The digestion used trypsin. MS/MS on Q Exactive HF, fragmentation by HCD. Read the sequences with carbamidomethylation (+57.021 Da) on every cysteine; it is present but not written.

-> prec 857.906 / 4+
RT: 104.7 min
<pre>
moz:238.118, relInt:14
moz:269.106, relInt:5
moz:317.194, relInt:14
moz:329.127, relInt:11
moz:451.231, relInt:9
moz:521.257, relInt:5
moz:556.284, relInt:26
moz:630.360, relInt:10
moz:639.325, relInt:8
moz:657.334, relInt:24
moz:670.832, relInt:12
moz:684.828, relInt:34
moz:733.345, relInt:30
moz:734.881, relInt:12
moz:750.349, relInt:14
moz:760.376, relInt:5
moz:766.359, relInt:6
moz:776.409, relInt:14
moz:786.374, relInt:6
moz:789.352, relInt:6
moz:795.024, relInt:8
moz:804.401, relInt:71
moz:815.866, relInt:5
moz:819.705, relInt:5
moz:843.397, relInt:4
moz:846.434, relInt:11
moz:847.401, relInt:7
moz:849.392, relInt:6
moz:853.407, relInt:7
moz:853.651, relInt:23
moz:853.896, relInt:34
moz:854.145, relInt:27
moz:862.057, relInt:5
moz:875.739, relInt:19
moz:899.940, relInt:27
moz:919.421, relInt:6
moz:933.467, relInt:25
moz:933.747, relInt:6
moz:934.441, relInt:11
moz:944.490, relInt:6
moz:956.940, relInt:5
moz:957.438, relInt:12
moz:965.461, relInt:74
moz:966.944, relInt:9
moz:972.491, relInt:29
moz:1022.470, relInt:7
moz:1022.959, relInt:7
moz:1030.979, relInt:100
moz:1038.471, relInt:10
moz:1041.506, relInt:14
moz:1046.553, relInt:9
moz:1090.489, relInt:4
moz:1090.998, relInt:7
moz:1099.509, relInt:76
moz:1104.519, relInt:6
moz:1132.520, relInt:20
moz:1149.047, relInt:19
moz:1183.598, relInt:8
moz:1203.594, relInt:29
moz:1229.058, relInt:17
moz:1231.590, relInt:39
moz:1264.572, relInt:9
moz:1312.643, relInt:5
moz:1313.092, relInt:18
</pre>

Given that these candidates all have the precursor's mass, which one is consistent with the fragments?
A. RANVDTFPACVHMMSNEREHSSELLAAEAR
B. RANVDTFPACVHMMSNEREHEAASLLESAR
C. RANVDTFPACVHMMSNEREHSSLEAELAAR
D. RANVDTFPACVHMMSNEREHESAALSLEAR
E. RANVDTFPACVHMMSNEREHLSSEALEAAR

Answer: E
In terms of matched b and y ions, the counts are 30 for A, 28 for B, 32 for C, 28 for D and 34 for E.

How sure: 0.99
Peak labels: 269.106: int HM, 317.194: y(3)+, 329.127: int PAC, 451.231: b(8)++, 556.284: b(5)+, 630.360: y(6)+, 639.325: b(6)-H2O+, 657.334: b(6)+, 684.828: b(12)++, 733.345: y(19)+++, 734.881: y(13)++, 750.349: b(13)++, 766.359: y(20)+++, 776.409: a(7)+, 795.024: b(20)+++, 804.401: b(7)+, 815.866: b(14)++, 819.705: y(21)+++, 843.397: y(22)+++, 846.434: y(8)+, 853.407: precursor-H2O++++, 853.651: precursor-NH3++++, 853.896: precursor-NH3++++ iso1, 854.145: precursor-NH3++++ iso2, 875.739: y(23)+++, 899.940: y(16)++, 933.467: y(9)+, 933.747: b(24)+++, 944.490: a(9)+, 956.940: y(17)-NH3++, 957.438: b(25)+++, 965.461: y(17)++, 972.491: b(9)+, 1022.470: y(18)-NH3++, 1030.979: y(18)++, 1046.553: y(10)+, 1090.998: y(19)-NH3++, 1099.509: y(19)++, 1132.520: b(10)+, 1149.047: y(20)++, 1183.598: y(11)+, 1203.594: a(11)+, 1229.058: y(21)++, 1231.590: b(11)+, 1264.572: y(22)++, 1312.643: y(12)+, 1313.092: y(23)++